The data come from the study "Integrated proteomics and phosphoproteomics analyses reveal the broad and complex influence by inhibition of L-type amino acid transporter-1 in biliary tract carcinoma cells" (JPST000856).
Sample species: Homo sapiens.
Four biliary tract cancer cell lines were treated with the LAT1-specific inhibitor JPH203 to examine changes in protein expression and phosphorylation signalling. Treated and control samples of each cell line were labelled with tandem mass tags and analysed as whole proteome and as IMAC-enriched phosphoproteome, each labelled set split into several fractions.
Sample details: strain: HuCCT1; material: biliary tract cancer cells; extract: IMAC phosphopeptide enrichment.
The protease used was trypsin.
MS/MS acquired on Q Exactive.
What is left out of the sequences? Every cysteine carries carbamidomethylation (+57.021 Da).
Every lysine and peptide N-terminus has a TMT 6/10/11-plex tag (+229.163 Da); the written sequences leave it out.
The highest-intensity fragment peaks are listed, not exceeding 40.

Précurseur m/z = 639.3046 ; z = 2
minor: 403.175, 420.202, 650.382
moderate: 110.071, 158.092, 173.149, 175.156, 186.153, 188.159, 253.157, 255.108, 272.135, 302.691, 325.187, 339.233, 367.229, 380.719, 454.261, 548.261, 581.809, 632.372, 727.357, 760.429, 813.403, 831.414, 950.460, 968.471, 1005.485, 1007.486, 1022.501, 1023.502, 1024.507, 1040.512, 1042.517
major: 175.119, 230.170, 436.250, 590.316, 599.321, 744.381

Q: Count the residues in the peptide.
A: Length: 8 residues.

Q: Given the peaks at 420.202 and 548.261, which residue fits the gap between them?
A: A gap of 128.059 fits glutamine (Q), residue mass 128.059.

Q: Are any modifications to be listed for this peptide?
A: Yes; phosphorylation on S2.

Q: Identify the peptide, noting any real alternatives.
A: HS[+79.9663]PVQMNR [0.99]

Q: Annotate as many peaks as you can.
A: 110.071: imm. H, 158.092: y1-NH3, 175.119: y1, 230.170: tag ion, 272.135: y2-NH3, 325.187: int. PVQ, 339.233: a1, 367.229: b1, 380.719: b5-H3PO4 2+, 403.175: y3-NH3, 420.202: y3, 436.250: b2-H3PO4, 548.261: y4, 590.316: p-H3PO4 2+, 632.372: b4-H3PO4, 727.357: y6-NH3, 744.381: y6, 760.429: b5-H3PO4, 813.403: y7-H3PO4

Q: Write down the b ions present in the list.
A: b1.